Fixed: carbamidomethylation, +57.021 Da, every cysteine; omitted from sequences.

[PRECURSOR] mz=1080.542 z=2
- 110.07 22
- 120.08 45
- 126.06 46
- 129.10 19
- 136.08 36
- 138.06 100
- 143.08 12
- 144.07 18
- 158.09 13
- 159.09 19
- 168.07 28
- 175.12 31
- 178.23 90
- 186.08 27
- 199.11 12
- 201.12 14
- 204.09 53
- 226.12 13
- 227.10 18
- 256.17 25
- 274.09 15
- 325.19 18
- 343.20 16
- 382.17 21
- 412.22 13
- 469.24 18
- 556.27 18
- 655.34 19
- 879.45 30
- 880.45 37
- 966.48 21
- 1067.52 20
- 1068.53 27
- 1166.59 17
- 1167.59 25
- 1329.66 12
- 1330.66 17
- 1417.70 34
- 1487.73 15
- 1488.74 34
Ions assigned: 175.12 (y1), 879.45 (y7), 966.48 (y8), 1067.52 (y9), 1166.59 (y10), 1329.66 (y11), 1487.73 (y13), 143.08 (b1), 256.17 (b2), 343.20 (b3), 158.09 (y1-17), 325.19 (b3-18), 412.22 (b4-18), 469.24 (b5-18), 556.27 (b6-18), 655.34 (b7-18), 1488.74 (b15-18), 120.08 (immonium F), 136.08 (immonium Y), 1068.53 (y9 isotope), 1330.66 (y11 isotope)
Interpretation: (+43.01)-VISSGSVASYVTSPQGFQFR
Confidence: 90%
Elemental formula: C96H146N26O31
Calculated monoisotopic mass: 2159.0647 Da
Bond coverage: 10 of 19
Protein: Basement membrane-specific heparan sulfate proteoglycan core protein (HSPG2, P98160)
Order not shown by the fragments: S4-V7, A8-S9, P14-F19

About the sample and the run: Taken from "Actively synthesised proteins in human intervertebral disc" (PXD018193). Organism: Homo sapiens. Sample conditions: material: nucleus pulposus; clinical group: adolescent idiopathic scoliosis (young, non-degenerated); treatment: ex vivo explant culture with heavy arginine and lysine in hypoxia (1% oxygen); time: 7 days; medium: arginine- and lysine-free alpha-MEM with 10% dialysed FBS, Arg6 and Lys4. The proteins underwent trypsin digestion. Instrument and fragmentation method: Orbitrap Fusion Lumos, HCD.